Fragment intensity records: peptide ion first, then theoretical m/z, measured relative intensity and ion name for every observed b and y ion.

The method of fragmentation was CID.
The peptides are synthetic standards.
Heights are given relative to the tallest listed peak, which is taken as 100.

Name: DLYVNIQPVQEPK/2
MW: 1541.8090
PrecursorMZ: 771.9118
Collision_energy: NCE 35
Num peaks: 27
229.118 1 b2
244.166 5 y2
349.198 1 y6 2+
373.208 7 y3
392.182 22 b3
469.769 1 y8 2+
491.250 15 b4
501.267 7 y4
526.790 1 y9 2+
576.325 7 y10 2+
600.335 1 y5
605.293 9 b5
657.856 21 y11 2+
697.388 100 y6
714.398 1 y12 2+
718.377 59 b6
825.446 67 y7
846.436 30 b7
938.531 22 y8
943.488 1 b8
1042.557 6 b9
1052.573 54 y9
1151.642 16 y10
1170.615 12 b10
1299.658 13 b11
1314.705 1 y11
1396.711 1 b12

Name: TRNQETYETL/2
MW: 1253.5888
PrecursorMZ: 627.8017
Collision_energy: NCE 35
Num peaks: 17
233.150 18 y2
258.156 3 b2
315.154 1 b5 2+
362.192 6 y3
372.199 2 b3
447.209 2 b7 2+
500.258 5 b4
511.731 13 b8 2+
525.255 7 y4
562.254 100 b9 2+
730.348 16 b6
755.346 2 y6
883.404 1 y7
893.411 23 b7
997.447 3 y8
1022.454 44 b8
1123.501 3 b9

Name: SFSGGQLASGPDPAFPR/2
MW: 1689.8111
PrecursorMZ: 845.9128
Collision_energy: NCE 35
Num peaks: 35
272.172 24 y2
322.140 1 b3
419.240 21 y3
428.719 1 y8 2+
436.183 1 b5
472.235 1 y9 2+
490.277 1 y4
564.241 6 b6
564.296 6 y11 2+
587.330 85 y5
628.325 1 y12 2+
656.836 2 y13 2+
677.325 15 b7
685.347 6 y14 2+
702.357 3 y6
728.863 24 y15 2+
748.362 25 b8
799.410 52 y7
802.397 1 y16 2+
835.394 15 b9
856.431 69 y8
892.416 14 b10
943.463 100 y9
989.469 1 b11
1014.500 61 y10
1104.496 44 b12
1127.584 26 y11
1201.548 1 b13
1255.643 6 y12
1272.585 19 b14
1312.664 2 y13
1369.686 2 y14
1419.654 52 b15
1456.718 3 y15
1516.707 1 b16

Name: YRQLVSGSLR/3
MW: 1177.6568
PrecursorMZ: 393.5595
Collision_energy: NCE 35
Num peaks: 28
160.589 1 b2 2+
175.119 1 y1
188.121 1 y3 2+
216.632 1 y4 2+
224.619 1 b3 2+
260.148 31 y5 2+
281.161 8 b4 2+
288.203 2 y2
309.682 4 y6 2+
320.172 1 b2
330.695 100 b5 2+
366.224 1 y7 2+
374.211 18 b6 2+
375.235 8 y3
402.722 2 b7 2+
430.253 1 y8 2+
432.257 17 y4
446.238 1 b8 2+
448.230 4 b3
508.304 1 y9 2+
519.289 89 y5
561.314 19 b4
618.357 3 y6
660.383 15 b5
731.441 1 y7
747.415 1 b6
804.436 1 b7
891.468 1 b8

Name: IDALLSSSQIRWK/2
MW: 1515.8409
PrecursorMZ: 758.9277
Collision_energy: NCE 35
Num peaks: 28
229.118 5 b2
300.155 24 b3
333.192 7 y2
409.238 3 y6 2+
413.239 19 b4
452.754 1 y7 2+
489.293 20 y3
496.270 6 y8 2+
526.324 6 b5
552.812 9 y9 2+
602.377 26 y4
609.354 13 y10 2+
613.356 2 b6
644.872 100 y11 2+
700.388 2 b7
702.386 13 y12 2+
730.436 18 y5
787.420 3 b8
817.468 19 y6
904.500 29 y7
915.478 6 b9
991.532 65 y8
1028.562 5 b10
1104.616 28 y9
1184.663 15 b11
1217.700 3 y10
1288.737 1 y11
1370.743 7 b12

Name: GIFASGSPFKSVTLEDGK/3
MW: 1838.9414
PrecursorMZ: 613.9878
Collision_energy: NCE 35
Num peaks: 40
204.134 2 y2
281.148 1 y5 2+
318.181 5 b3
319.161 6 y3
331.671 6 y6 2+
381.206 2 y7 2+
389.218 7 b4
424.722 2 y8 2+
448.204 7 y4
476.250 8 b5
488.769 3 y9 2+
496.764 5 b10 2+
533.272 4 b6
540.280 8 b11 2+
561.288 22 y5
562.303 16 y10 2+
589.814 54 b12 2+
620.304 2 b7
640.338 23 b13 2+
654.346 4 y12 2+
662.336 100 y6
682.856 17 y13 2+
696.880 11 b14 2+
717.357 6 b8
726.372 26 y14 2+
761.401 40 b15 2+
761.404 40 y7
761.891 40 y15 2+
818.914 5 b16 2+
835.425 51 y16 2+
847.425 3 b17 2+
848.436 7 y8
864.425 11 b9
976.531 1 y9
992.520 1 b10
1079.552 6 b11
1123.599 1 y10
1178.620 4 b12
1307.684 1 y12
1451.738 1 y14